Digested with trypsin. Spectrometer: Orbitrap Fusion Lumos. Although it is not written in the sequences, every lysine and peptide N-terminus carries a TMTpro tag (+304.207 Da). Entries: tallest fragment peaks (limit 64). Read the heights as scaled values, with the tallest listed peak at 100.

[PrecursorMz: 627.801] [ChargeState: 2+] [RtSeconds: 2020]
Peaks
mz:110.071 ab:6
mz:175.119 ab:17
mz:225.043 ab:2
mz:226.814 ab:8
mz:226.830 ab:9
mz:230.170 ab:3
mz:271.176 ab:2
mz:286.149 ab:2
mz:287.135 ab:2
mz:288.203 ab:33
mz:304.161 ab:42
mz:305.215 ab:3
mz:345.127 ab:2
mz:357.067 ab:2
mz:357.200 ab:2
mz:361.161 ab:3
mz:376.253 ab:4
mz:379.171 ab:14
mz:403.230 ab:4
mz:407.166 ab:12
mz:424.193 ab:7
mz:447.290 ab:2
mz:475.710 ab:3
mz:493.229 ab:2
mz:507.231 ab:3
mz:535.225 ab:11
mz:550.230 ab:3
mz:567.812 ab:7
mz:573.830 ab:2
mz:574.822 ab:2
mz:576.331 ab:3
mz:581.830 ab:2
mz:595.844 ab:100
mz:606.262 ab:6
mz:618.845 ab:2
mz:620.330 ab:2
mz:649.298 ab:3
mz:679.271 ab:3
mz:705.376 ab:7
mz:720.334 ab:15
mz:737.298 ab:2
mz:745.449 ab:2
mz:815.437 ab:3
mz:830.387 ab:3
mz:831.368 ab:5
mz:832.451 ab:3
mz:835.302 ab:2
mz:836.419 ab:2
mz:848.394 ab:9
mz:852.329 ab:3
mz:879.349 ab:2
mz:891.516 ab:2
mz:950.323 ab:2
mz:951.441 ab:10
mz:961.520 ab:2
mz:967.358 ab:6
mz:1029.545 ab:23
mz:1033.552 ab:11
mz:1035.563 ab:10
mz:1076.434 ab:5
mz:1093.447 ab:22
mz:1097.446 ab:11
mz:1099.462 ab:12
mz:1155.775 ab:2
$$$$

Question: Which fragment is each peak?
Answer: y1 = 175.119 | y2 = 304.161 | y4 = 550.230 | y5 = 679.271 | y7 = 879.349 | b1 = 376.253 | b2 = 447.290 | b3 = 576.331 | b4 = 705.376 | b5 = 836.419 | b6 = 951.441 | y2-H2O = 286.149 | y2-NH3 = 287.135 | cleaved tag = 305.215

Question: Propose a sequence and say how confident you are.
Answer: {"AAEEMDER": "99%"}

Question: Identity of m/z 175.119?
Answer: The peak at m/z 175.119 is assigned to y1, which represents the last residue (R), charge 1+.

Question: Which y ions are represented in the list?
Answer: y1, y2, y4, y5 and y7.

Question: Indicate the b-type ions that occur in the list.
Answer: b1, b2, b3, b4, b5 and b6.